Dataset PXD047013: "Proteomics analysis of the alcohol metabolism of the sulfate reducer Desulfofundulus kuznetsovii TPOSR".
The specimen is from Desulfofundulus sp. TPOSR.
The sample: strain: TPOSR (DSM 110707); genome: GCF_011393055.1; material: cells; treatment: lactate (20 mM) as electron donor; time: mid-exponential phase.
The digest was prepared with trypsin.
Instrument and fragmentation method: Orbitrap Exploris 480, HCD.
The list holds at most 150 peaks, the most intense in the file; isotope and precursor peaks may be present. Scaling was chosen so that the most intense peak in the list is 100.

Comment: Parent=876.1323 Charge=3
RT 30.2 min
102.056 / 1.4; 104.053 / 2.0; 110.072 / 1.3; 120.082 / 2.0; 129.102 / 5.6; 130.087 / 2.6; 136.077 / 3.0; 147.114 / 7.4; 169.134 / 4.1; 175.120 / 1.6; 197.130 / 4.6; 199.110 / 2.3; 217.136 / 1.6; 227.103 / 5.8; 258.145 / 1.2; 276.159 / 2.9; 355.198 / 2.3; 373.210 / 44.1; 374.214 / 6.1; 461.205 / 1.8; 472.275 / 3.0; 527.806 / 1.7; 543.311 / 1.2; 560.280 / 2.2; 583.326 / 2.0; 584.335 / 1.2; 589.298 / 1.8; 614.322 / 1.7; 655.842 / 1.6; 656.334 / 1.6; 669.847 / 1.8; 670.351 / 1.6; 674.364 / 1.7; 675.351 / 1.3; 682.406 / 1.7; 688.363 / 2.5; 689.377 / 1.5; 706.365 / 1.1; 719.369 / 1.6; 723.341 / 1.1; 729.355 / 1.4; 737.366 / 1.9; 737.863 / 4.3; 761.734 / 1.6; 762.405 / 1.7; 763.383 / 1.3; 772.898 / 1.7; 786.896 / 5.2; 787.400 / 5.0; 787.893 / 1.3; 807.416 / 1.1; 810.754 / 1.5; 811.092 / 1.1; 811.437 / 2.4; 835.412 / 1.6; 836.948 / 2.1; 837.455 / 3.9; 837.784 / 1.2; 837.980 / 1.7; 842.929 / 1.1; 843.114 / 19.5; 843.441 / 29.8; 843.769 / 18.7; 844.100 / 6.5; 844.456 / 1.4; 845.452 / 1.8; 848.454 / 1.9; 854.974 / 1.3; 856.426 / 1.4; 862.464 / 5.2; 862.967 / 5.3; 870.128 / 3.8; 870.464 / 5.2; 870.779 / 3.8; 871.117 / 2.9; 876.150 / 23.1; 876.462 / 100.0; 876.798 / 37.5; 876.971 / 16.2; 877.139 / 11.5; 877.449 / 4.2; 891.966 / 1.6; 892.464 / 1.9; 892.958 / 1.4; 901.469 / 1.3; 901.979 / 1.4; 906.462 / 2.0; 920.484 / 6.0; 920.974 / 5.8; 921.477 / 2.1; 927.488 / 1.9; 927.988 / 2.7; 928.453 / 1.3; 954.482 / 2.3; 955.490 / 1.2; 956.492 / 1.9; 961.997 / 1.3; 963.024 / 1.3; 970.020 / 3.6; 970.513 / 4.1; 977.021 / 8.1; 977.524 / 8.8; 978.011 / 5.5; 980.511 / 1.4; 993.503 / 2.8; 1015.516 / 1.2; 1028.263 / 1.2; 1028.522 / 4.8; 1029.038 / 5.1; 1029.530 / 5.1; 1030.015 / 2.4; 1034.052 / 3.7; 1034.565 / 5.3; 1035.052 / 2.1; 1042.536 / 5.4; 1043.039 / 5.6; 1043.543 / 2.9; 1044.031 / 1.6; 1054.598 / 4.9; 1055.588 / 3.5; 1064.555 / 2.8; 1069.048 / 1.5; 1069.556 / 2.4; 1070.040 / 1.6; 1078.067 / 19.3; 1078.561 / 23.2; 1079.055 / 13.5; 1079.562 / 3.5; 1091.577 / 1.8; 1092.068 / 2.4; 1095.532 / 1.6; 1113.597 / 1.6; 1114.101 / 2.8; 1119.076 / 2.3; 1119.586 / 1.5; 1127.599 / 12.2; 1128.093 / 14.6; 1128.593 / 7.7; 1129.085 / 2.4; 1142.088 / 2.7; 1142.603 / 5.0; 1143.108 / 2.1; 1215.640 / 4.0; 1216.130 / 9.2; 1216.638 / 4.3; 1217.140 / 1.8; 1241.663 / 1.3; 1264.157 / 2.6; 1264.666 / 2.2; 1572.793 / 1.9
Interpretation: VPFTDKHELRDAYPLGLMAVPEK [secure, 99%]
Chemical formula: C120H188N30O34S | Theoretical neutral mass: 2625.3625 Da | Matched intensity: 46% | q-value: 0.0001 | Order not shown by the fragments: L9-D11, A12-Y13
Peak assignments: 147.114 is y1, 276.159 is y2, 373.210 is y3, 472.275 is y4, 543.311 is y5, 674.364 is y6, 844.456 is y8, 1054.598 is y10, 527.806 is y10^2, 836.948 is y15^2, 901.469 is y16^2, 970.020 is y17^2, 1034.052 is y18^2, 1091.577 is y19^2, 1142.088 is y20^2, 761.734 is y20^3, 1215.640 is y21^2, 810.754 is y21^3, 1264.157 is y22^2, 843.114 is y22^3, 197.130 is b2, 560.280 is b5, 688.363 is b6, 954.482 is b8, 669.847 is b11^2, 1572.793 is b13, 786.896 is b13^2, 835.412 is b14^2, 891.966 is b15^2, 920.484 is b16^2, 977.021 is b17^2, 1042.536 is b18^2, 1078.067 is b19^2, 1127.599 is b20^2, 129.102 is y1-18, 130.087 is y1-17, 258.145 is y2-18, 355.198 is y3-18, 656.334 is y6-18, 892.464 is y16-18^2, 807.416 is b7-18, 1069.048 is b19-18^2, 1069.556 is b19-17^2, 1119.076 is b20-17^2, 169.134 is a2, 870.128 is precursor-18^3, 199.110 is internal-PE-28, 227.103 is internal-PE, 461.205 is internal-PFTD, 589.298 is internal-PFTDK, 102.056 is immonium E, 104.053 is immonium M, 110.072 is immonium H, 120.082 is immonium F, 136.077 is immonium Y, 374.214 is y3 M+1, 670.351 is b11^2 M+1, 787.400 is b13^2 M+1, 811.092 is y21^3 M+1, 837.455 is y15^2 M+1, 870.464 is precursor-18^3 M+1, 892.958 is y16-18^2 M+1, 901.979 is y16^2 M+1, 955.490 is b8 M+1, 977.524 is b17^2 M+1, 1043.039 is b18^2 M+1, 1043.543 is b18^2 M+2, 1078.561 is b19^2 M+1, 1079.055 is b19^2 M+2, 1079.562 is b19^2 M+3, 1119.586 is b20-17^2 M+1, 1128.093 is b20^2 M+1, 1128.593 is b20^2 M+2, 1129.085 is b20^2 M+3, 1264.666 is y22^2 M+1